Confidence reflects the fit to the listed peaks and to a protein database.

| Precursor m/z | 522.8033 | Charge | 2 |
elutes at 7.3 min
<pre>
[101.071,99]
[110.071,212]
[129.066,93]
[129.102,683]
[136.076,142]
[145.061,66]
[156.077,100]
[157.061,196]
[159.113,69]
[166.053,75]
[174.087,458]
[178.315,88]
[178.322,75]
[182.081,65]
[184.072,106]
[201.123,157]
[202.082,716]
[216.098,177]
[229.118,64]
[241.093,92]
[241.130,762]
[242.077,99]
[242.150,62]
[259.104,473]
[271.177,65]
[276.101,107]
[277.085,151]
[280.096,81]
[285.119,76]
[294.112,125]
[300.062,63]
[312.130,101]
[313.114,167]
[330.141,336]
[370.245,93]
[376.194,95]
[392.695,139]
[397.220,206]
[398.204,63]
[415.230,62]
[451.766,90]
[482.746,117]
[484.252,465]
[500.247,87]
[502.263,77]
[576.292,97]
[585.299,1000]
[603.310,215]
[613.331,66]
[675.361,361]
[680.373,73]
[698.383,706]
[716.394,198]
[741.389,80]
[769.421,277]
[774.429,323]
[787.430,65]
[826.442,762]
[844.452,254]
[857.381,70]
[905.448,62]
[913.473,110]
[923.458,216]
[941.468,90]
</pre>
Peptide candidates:
1. AAKVVC(cam)RQL [0.85]
2. something unlisted [0.15]
Theoretical neutral mass: 1043.5910 Da
Precursor mass error: +1.0 ppm
Bonds covered: 4 of 8
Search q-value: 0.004
Protein: CD5 antigen-like (CD5L, O43866)
Species: Homo sapiens
Neutral mass: 1043.592 Da
Fragment ions: 101.071 (Imm-Q), 242.150 (y2-H2O), 271.177 (b3), 370.245 (b4), 451.766 (y7++), 576.292 (y4), 675.361 (y5), 774.429 (y6)

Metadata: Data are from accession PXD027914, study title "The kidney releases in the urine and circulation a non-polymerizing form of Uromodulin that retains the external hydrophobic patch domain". The sample comes from Homo sapiens. Sample details: method: Orbitrap Fusion Lumos, chymotrypsin digest, EThcD. enzyme=chymotrypsin. For these spectra the fragmentation method was HCD.